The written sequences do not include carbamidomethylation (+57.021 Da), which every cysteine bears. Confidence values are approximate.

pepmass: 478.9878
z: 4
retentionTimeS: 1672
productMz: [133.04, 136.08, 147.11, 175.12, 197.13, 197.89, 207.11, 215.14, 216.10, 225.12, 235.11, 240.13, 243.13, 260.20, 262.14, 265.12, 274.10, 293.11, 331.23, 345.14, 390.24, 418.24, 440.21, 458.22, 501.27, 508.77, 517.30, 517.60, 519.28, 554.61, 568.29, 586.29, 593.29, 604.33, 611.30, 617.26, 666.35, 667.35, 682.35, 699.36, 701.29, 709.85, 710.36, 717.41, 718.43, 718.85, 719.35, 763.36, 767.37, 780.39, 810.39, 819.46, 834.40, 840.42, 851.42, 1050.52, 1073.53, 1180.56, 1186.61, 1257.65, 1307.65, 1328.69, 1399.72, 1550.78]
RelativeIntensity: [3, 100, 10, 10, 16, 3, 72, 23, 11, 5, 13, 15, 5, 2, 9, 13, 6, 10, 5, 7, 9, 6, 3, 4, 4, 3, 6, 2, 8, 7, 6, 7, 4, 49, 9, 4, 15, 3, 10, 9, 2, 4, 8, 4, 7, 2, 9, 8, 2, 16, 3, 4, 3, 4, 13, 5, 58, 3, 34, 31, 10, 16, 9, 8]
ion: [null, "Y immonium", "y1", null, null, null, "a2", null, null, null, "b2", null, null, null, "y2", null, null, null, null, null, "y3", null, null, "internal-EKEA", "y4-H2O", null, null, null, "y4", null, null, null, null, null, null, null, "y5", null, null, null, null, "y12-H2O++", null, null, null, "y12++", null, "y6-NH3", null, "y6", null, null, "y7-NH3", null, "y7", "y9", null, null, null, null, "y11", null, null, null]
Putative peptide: AYEIEKEAQANFEKDK
P(correct): 99%
Chemical formula: C84H129N21O30 | Monoisotopic mass: 1911.9214 Da | Precursor mass error: +0.4 ppm | Intensity explained: 40% | Source protein: Band 7 domain-containing protein (SMACR_07504, A0A8S8ZGI3) | Protein positions: 355-370 | Protein's organism: Sordaria macrospora | Observed mass: 1911.922 Da | Order not shown by the fragments: A1-Y2, E3-I4, K6-E7, A8-Q9
Likely co-fragmented peptide: SQSGEQTISADALK, charge 3, m/z 478.91; its peaks: b2 216.10, y2 260.20, y3 331.23, y5 517.30, y6 604.33, b6 617.26, y7 717.41

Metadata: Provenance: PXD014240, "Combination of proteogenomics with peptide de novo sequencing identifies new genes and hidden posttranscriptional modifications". Sampled organism(s): Sordaria macrospora. Sample conditions: strain: R19027 (wild type); genotype: wild type; genome: PRJNA391581; material: mycelium; time: 7 days; medium: BMM liquid medium; method: trypsin digestion, pH 8. The protein sample was treated with trypsin for digestion.